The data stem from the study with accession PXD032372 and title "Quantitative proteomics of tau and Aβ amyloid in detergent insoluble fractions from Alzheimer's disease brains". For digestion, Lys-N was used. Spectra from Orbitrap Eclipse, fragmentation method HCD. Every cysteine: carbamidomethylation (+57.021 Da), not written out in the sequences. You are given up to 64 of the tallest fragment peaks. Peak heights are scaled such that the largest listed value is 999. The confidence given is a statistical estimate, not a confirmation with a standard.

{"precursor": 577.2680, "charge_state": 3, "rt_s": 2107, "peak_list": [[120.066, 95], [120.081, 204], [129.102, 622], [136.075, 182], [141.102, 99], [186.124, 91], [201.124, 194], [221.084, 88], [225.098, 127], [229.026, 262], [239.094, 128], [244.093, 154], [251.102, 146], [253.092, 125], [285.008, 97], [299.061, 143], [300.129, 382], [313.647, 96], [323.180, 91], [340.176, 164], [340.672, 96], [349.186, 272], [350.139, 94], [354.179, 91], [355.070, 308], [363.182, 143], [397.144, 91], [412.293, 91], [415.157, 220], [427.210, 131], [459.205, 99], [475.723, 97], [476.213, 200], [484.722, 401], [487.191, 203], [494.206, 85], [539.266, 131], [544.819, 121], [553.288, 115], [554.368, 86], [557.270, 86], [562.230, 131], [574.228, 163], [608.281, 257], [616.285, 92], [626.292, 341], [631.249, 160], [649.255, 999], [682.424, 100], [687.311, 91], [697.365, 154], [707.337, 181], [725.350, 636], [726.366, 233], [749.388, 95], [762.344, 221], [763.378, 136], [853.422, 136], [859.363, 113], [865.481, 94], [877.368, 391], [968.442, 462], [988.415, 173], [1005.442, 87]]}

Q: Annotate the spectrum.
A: 120.081 -> imm F, 186.124 -> b2, 201.124 -> internal IS, 225.098 -> internal HS, 244.093 -> internal QD, 253.092 -> internal DH, 300.129 -> y3, 313.647 -> b6^2, 323.180 -> b3, 354.179 -> b7-H2O^2, 363.182 -> b7^2, 397.144 -> y4-H2O, 415.157 -> y4, 427.210 -> b8^2, 475.723 -> b9-H2O^2, 476.213 -> b9-NH3^2, 484.722 -> b9^2, 487.191 -> internal SFDH, 494.206 -> y9-H2O^2, 539.266 -> b5, 562.230 -> y5, 608.281 -> b6-H2O, 626.292 -> b6, 631.249 -> y6-H2O, 649.255 -> y6, 697.365 -> a7, 707.337 -> b7-H2O, 725.350 -> b7, 762.344 -> y7, 853.422 -> b8, 859.363 -> y8-H2O, 877.368 -> y8, 968.442 -> b9, 988.415 -> y9-NH3, 1005.442 -> y9

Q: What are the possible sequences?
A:
  KGHTDSVQDISFDHSG - fairly high, 90%